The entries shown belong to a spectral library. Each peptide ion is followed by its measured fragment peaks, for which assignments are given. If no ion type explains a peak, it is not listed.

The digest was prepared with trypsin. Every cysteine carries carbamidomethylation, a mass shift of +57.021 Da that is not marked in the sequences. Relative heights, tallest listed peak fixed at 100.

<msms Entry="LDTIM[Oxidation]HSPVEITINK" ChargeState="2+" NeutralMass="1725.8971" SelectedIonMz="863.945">
<mzs>261.159 326.172 330.169 244.135 229.122 814.357 312.159 750.378 913.533 1010.477 727.335 699.354 439.250 1252.607 475.290 243.146 540.302 413.195</mzs>
<intensities>100 68 66 58 53 41 38 37 30 28 28 26 25 24 22 22 21 21</intensities>
<ann>"y2" "internal PVE" "b3" "y2-17" "b2" "b7" "b3-18" "b7-64" "y8" "b9" "b6" "y12(2+)" "internal PVEI" "b11" "y4" "y2-18" "internal PVEIT" "internal SPVE"</ann>
</msms>
P(correct): 0.99

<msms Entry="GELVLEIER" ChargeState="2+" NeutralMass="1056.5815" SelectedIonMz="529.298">
<mzs>659.369 187.079 546.280 758.426 300.158 417.246 243.138 871.524 175.125 159.082 213.163 287.139 102.055 342.203 642.347 641.346 740.438</mzs>
<intensities>100 91 91 87 78 70 57 49 49 45 43 37 34 32 14 14 14</intensities>
<ann>"y5" "b2" "y4" "y6" "b3" "y3" "internal EL" "y7" "y1" "a2" "internal LV" "y2-17" "imm(E)" "internal ELV" "y5-17" "b6" "y6-18"</ann>
</msms>
P(correct): 0.99